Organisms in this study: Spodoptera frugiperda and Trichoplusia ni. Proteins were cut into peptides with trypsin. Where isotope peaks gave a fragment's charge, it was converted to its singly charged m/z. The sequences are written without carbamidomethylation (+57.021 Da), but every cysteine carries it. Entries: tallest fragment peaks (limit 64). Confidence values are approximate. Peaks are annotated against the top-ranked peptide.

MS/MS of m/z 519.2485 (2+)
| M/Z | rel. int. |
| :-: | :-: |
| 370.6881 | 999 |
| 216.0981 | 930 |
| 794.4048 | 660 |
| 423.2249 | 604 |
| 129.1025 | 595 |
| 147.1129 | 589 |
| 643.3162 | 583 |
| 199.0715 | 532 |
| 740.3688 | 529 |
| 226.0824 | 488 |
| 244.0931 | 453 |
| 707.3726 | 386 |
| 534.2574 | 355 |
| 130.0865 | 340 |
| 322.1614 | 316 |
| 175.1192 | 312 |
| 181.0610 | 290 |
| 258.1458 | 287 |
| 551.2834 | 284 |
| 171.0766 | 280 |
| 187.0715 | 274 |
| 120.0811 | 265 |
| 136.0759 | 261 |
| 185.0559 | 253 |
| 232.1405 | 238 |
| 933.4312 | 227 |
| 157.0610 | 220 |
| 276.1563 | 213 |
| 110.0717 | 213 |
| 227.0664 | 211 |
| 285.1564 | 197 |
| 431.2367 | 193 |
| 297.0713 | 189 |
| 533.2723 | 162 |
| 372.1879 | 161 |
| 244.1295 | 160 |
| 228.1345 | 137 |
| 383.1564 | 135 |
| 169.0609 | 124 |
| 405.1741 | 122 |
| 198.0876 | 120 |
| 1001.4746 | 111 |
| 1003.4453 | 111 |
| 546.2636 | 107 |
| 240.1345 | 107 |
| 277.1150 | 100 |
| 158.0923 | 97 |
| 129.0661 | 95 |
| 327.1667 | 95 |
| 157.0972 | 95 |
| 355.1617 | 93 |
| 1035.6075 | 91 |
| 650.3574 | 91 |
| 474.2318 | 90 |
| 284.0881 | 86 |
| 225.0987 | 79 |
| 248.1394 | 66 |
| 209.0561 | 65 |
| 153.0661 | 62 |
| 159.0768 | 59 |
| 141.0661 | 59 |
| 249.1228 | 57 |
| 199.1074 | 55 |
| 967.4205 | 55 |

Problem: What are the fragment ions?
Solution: 216.10 a2; 794.40 y7; 423.22 y3; 129.10 y1-H2O; 147.11 y1; 226.08 b2-H2O; 244.09 b2; 707.37 y6; 534.26 y4-NH3; 130.09 y1-NH3; 258.15 y2-H2O; 551.28 y4; 120.08 immonium F; 276.16 y2; 227.07 b2-NH3; 285.16 internal-GVQ; 533.27 y4-H2O; 372.19 internal-SGVQ; 244.13 internal-SGV; 405.17 internal-QFE; 650.36 y5

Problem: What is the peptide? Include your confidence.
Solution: NESGVQFEK
Probability: 0.99
Other contenders: none in contention

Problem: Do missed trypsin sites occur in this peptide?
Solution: Count: 0.

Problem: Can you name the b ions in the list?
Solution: b2.

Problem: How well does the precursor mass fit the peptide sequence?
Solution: m/z (calc) = 519.2485; error = -0.1 ppm.